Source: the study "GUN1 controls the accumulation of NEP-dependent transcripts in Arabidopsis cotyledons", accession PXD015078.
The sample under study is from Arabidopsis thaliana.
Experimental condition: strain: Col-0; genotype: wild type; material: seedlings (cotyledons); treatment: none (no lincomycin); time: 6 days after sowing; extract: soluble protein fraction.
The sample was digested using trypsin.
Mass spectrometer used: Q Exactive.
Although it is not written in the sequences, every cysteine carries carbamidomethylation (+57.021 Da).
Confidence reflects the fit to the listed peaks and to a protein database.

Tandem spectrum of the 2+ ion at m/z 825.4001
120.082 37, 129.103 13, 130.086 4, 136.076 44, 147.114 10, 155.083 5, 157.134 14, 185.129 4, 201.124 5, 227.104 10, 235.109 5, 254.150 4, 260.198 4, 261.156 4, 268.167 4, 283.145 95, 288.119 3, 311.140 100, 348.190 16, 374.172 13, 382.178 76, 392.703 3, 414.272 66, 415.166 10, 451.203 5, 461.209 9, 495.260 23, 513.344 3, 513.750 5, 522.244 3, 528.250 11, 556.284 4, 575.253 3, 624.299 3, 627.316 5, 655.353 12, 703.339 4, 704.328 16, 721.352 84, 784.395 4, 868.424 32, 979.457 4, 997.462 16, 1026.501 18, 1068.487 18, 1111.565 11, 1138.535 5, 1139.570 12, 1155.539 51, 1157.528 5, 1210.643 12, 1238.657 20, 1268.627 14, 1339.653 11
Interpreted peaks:
mz,ion
147.11,y1 +K
261.16,y2 +N
348.19,y3 +S
624.30,y5 +EF
721.35,y6 +P
868.42,y7 +F
997.46,y8 +E
1068.49,y9 +A
1268.63,y11 +IS
1339.65,y12 +A
311.14,b2 +FY
382.18,b3 +A
495.26,b4 +I
1026.50,b9
1155.54,b10 +E
129.10,y1-H2O
130.09,y1-NH3
703.34,y6-H2O
704.33,y6-NH3
979.46,y8-H2O
283.15,a2
157.13,AI-CO internal
185.13,AI internal
201.12,IS internal
227.10,PE internal
235.11,YA internal
288.12,SAE internal
374.17,EFP internal
120.08,imm(F)
136.08,imm(Y)
Shortlist:
#1 FYAISAEFPEFSNK (0.99)
PTMs: none
Chemical formula: C79H108N16O23
Precursor mass error: +5.0 ppm
Matched intensity: 77%
Backbone bonds with an ion: 12 of 13
Neutral mass: 1648.786 Da
Residues whose order the peaks leave open: F1-Y2